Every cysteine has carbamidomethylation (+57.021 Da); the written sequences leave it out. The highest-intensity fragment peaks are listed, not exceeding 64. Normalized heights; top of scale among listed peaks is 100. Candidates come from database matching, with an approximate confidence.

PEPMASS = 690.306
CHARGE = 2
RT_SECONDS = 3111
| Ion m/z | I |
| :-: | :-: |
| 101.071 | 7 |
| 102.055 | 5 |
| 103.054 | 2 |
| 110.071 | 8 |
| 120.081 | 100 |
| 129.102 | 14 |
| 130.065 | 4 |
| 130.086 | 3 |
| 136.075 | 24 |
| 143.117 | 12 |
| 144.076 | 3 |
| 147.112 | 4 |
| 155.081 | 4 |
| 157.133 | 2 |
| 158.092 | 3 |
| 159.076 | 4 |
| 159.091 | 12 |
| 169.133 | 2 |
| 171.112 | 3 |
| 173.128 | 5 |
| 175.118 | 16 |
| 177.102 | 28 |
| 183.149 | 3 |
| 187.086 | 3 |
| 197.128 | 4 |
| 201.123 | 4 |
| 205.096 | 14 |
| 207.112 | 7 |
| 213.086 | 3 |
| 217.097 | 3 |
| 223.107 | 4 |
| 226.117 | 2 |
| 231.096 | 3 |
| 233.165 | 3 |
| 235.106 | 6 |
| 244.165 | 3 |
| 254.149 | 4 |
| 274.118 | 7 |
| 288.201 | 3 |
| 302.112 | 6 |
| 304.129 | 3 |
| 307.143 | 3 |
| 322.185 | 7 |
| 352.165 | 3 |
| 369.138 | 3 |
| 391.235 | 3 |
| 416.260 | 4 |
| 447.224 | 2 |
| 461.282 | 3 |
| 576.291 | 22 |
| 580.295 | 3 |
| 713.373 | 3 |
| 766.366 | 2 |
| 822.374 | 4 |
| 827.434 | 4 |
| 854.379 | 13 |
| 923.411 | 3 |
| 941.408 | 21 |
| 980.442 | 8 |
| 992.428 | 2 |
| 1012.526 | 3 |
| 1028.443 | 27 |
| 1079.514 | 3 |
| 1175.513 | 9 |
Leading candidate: GFFSSYDCGALR, 99%
Modifications: only the fixed ones; Chemical formula: C61H86N16O19S; Monoisotopic mass: 1378.5976 Da; Matched intensity: 60%; Bonds covered: 8 of 11; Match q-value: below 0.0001; From protein: Cytochrome c domain-containing protein (PTTT1_LOCUS52094, A0A8J9SJG0); Species: Phaeodactylum tricornutum
Matched peaks:
- imm. F, 120.081
- a2, 177.102
- y9, 1028.443
- imm. Y, 136.075
- y5, 576.291
- y8, 941.408
- y1, 175.118
- b2, 205.096
- y7, 854.379
- y10, 1175.513
- int FS-CO, 207.112
- int FS, 235.106
- y4, 416.260
- y2, 288.201
- b3, 352.165
- int FS-H2O, 217.097
- y1-NH3, 158.092
- b2-H2O, 187.086

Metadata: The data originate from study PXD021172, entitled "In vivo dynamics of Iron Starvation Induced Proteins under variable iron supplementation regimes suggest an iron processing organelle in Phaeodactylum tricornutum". Material from Phaeodactylum tricornutum was analysed. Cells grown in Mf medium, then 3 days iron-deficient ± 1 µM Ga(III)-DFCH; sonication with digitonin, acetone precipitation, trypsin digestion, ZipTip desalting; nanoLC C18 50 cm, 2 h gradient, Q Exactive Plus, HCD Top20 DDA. Peptides were generated by digestion with trypsin. Recorded on Q Exactive Plus.